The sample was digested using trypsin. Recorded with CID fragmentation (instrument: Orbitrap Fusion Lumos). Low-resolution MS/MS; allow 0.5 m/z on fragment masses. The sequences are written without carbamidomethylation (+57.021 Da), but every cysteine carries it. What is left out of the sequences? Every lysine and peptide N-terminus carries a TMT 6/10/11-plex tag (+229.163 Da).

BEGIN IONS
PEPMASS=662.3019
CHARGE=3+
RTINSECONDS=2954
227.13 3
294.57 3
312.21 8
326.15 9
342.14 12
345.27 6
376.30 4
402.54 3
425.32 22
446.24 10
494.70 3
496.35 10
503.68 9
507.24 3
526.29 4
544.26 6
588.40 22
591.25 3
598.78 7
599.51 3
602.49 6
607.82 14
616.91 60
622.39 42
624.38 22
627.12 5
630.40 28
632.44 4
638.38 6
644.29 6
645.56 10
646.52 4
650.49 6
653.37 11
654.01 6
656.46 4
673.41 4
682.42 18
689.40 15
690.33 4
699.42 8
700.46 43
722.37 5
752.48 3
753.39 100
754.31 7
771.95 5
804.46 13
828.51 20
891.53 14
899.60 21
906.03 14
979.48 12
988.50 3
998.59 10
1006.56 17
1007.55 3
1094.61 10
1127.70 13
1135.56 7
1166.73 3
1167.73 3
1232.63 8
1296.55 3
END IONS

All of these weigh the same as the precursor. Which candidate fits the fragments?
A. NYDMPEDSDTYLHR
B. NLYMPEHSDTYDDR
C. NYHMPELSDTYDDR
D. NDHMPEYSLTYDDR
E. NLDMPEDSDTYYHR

A
The b and y ions that match come to 23 for A, 1 for B, 3 for C, 2 for D and 3 for E.

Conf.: 99%
Fragment annotation: 753.39 = b4, 616.91 = y10++, 622.39 = b3, 588.40 = y4, 425.32 = y3, 828.51 = b12-H2O++, 682.42 = y11++, 1006.56 = y8, 689.40 = y5, 891.53 = y7, 607.82 = y10-H2O++, 906.03 = b13++, 804.46 = y6, 979.48 = b6, 1094.61 = b7, 446.24 = y7++, 503.68 = y8++, 699.42 = b10++, 312.21 = y2, 1232.63 = y10, 1135.56 = y9, 754.31 = b4 13C, 345.27 = y5++, 771.95 = b11-H2O++, 673.41 = y11-H2O++, 1296.55 = b9, 1007.55 = y8 13C, 591.25 = b8++, 988.50 = y8-H2O, 507.24 = b2